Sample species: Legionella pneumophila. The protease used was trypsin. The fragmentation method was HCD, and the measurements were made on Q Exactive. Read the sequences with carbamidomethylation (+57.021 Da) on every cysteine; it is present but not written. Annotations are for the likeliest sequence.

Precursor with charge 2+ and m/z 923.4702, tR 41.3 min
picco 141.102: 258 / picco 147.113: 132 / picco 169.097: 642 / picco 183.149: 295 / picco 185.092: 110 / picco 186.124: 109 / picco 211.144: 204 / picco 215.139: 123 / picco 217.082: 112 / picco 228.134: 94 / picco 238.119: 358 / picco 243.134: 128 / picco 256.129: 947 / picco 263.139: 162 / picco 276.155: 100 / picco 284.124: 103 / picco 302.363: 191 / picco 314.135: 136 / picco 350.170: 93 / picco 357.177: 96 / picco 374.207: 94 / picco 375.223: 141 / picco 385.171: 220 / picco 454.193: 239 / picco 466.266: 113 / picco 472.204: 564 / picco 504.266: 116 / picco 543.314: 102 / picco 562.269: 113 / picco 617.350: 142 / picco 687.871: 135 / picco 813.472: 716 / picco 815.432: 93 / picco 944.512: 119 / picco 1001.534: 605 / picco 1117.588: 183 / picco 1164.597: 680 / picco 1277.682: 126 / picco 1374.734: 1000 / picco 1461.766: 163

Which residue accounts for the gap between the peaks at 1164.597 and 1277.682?
The difference is 113.085, which corresponds to leucine or isoleucine (L/I), residue mass 113.084.

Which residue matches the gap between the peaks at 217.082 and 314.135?
The two peaks differ by 97.053; this matches proline (P), residue mass 97.053.

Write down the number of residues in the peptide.
It has 17 residues.

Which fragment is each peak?
147.113 y1, 276.155 y2, 375.223 y3, 504.266 y4, 617.350 y5, 813.472 y7, 944.512 y8, 1001.534 y9, 1164.597 y10, 1277.682 y11, 1374.734 y12, 687.871 y12(2+), 1461.766 y13, 815.432 y15(2+), 217.082 b2, 314.135 b3, 385.171 b4, 472.204 b5, 454.193 b5-H2O, 357.177 a4, 141.102 int PA-CO, 169.097 int PA, 183.149 int PI-CO, 185.092 int SP, 211.144 int PI, 215.139 int LE-CO, 238.119 int PAS-H2O, 243.134 int LE, 256.129 int PAS, 284.124 int DPA, 374.207 int PIY, 466.266 int PASPI, 562.269 int PIYGM

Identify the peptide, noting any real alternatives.
TDPASPIYGMPVLEVEK
Assignment confidence: firm, 99%
Alternatives: none found

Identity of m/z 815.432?
Assignment for m/z 815.432: y15(2+), i.e. the last 15 residues (PASPIYGMPVLEVEK), charge 2+.

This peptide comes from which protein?
NAD(P) transhydrogenase subunit beta (JBJ86_10975, A0AAN5PHP3), residues 400 to 416; the same sequence is also encoded elsewhere (other genes: 3).

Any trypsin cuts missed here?
None.

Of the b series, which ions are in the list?
b2, b3, b4 and b5.